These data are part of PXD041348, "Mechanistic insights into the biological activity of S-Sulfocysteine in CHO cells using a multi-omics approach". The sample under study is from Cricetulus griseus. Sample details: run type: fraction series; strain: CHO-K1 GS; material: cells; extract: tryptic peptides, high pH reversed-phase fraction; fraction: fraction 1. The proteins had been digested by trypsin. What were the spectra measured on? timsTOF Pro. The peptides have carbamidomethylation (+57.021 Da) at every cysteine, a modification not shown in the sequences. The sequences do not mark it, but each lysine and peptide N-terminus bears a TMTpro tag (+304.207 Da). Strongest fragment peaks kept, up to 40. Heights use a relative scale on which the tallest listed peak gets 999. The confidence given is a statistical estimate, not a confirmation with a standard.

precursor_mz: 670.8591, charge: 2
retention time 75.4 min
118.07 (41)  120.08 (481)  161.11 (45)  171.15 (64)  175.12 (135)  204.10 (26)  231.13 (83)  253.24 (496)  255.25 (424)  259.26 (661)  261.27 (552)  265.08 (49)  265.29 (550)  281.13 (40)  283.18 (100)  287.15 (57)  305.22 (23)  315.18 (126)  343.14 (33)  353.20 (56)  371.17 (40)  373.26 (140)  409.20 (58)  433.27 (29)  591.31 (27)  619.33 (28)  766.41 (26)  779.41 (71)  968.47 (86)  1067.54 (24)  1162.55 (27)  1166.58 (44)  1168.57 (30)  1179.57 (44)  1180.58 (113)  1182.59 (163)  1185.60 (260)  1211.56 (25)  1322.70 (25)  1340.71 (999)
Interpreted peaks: 175.12 -> y1 +R; 373.26 -> y3 +VV; 779.41 -> y7; 433.27 -> b1 +Q; 619.33 -> b3 +EG; 766.41 -> b4 +F; 968.47 -> b6 +SD; 1067.54 -> b7 +V; 1166.58 -> b8 +V; 1340.71 -> precursor; 120.08 -> immonium F; 305.22 -> cleaved tag
Match: QEGFSDVVR
Certainty: confident
Runners-up: -
Mods: only the fixed ones; Chemical formula: C52[13C]7H94N14[15N]2O19; Precursor error: -1.5 ppm; Explained intensity: 33%; Backbone bonds with an ion: 7 of 8; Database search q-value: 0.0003; Protein: Glutamyl-tRNA(Gln) amidotransferase subunit A, mitochondrial (Qrsl1, G3GXJ1); Location: 362-370; Protein's organism: Cricetulus griseus; Order not shown by the fragments: S5-D6